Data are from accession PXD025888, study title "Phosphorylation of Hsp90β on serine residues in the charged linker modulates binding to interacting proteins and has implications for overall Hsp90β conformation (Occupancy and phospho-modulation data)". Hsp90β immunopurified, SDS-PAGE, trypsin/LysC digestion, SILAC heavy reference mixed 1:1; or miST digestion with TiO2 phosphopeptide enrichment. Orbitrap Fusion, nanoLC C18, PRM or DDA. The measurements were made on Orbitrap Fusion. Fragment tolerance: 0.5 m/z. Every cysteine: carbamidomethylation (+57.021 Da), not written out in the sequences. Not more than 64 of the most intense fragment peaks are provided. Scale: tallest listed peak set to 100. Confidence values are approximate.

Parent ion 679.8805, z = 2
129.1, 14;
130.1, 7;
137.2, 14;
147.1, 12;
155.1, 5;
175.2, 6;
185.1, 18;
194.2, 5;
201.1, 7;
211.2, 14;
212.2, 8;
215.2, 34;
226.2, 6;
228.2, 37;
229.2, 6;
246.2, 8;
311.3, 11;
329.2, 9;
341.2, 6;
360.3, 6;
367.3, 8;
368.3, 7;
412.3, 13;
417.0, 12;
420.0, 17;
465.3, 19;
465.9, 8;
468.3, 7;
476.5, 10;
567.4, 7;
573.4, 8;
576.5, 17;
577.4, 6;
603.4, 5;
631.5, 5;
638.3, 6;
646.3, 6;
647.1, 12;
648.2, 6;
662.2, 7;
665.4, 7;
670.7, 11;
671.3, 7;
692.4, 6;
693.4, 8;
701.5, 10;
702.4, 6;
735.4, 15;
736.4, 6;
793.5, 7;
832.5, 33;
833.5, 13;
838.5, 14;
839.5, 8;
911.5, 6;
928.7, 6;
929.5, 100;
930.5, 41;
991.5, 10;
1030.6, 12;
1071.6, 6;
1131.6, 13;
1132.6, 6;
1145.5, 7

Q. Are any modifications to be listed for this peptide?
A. Yes: a heavy SILAC label on K13.

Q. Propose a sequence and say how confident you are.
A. VQTTPPPAVQGQK[Label:13C(6)15N(2)]
Conf.: high, 98%
Close rivals: none in contention

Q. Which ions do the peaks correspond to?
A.
  137.2 y1-H2O
  155.1 y1
  211.2 b2-NH3
  228.2 b2
  311.3 b3-H2O
  329.2 b3
  412.3 b4-H2O
  417.0 y8++
  465.3 y9++
  468.3 y4
  567.4 y5
  638.3 y6
  670.7 prec-H2O++
  693.4 a7
  735.4 y7
  736.4 y7 isotope
  832.5 y8
  833.5 y8 isotope
  929.5 y9
  930.5 y9 isotope
  1030.6 y10
  1131.6 y11
  1132.6 y11 isotope

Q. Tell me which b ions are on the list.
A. b2 and b3.